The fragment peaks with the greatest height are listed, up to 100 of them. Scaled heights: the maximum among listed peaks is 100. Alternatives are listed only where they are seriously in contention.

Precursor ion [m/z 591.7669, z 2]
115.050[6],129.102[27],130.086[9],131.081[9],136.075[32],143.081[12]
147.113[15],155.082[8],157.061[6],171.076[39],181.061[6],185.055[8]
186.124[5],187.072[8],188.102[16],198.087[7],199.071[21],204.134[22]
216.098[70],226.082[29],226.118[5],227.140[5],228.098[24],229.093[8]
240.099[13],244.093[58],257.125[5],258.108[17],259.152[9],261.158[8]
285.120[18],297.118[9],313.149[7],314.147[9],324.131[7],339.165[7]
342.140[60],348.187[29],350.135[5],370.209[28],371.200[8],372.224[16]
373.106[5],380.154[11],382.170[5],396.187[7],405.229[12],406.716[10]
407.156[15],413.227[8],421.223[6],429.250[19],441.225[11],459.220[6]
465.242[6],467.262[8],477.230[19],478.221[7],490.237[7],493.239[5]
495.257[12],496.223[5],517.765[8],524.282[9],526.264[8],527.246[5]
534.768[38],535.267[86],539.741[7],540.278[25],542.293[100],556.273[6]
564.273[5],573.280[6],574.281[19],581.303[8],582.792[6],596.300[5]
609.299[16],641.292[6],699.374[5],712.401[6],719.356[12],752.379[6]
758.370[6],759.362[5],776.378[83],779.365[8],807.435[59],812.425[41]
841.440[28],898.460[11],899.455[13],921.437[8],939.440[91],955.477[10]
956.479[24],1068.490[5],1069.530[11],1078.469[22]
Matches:
- NEYGELESNK, 0.99
Molecular formula: C49H75N13O21
Precursor error: -0.7 ppm
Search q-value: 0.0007
Organism: Rattus norvegicus
Observed mass: 1181.519 Da
Interpreted peaks:
129.102	y1-H2O
130.086	y1-NH3
136.075	imm(Y)
147.113	y1
216.098	a2
226.082	b2-H2O
244.093	b2
261.158	y2
348.187	y3
350.135	internal EYG
407.156	b3
459.220	y4-H2O
477.230	y4
719.356	y6
758.370	y7-H2O
776.378	y7
921.437	y8-H2O
939.440	y8
1068.490	y9

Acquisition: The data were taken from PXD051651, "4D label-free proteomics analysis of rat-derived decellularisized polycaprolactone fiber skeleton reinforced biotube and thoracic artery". Sample species: Rattus norvegicus. Recorded for this sample: material: decellularized polycaprolactone fiber reinforced biotube. Enzymatic digestion was performed using trypsin. Fragmentation was carried out by HCD, with Orbitrap Fusion as the instrument.